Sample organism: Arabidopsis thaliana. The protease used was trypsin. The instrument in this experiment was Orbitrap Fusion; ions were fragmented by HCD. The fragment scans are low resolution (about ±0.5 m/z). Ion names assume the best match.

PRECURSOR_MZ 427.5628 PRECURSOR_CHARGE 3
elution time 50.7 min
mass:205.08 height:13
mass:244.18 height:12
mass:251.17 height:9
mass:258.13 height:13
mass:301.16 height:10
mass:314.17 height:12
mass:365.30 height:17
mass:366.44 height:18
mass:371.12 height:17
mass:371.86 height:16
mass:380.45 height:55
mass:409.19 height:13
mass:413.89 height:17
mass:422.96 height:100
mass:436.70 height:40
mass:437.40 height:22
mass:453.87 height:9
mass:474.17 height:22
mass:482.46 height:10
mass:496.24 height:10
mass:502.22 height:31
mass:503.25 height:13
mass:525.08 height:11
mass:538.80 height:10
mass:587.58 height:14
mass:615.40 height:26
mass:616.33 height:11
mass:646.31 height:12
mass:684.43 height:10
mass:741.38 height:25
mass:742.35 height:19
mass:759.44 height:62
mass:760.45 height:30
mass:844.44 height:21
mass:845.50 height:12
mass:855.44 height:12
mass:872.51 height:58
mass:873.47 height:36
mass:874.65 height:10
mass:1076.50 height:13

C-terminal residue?
S, serine.

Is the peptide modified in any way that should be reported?
No reportable modification.

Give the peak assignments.
- b7, 759.44
- b8, 872.51
- b7(2+), 380.45
- b8(2+), 436.70
- b8 13C, 873.47
- b4, 502.22
- b7 13C, 760.45
- b5, 615.40
- b7-H2O, 741.38
- b3, 365.30
- y2, 205.08
- b10, 1076.50
- b4 13C, 503.25
- y4, 409.19
- y3-H2O, 244.18
- b8-NH3, 855.44
- b5 13C, 616.33
- b10(2+), 538.80

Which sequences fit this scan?
LNHHLSGLFGVS
Match confidence: 99%

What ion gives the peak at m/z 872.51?
m/z 872.51, ion b8, the first 8 residues (LNHHLSGL), charge 1+.

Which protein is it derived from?
Photosystem I P700 chlorophyll a apoprotein A2 (psaB, P56767), residues 175 to 186 (shared; other genes: 1).

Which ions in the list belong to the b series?
b3, b4, b5, b7, b8 and b10.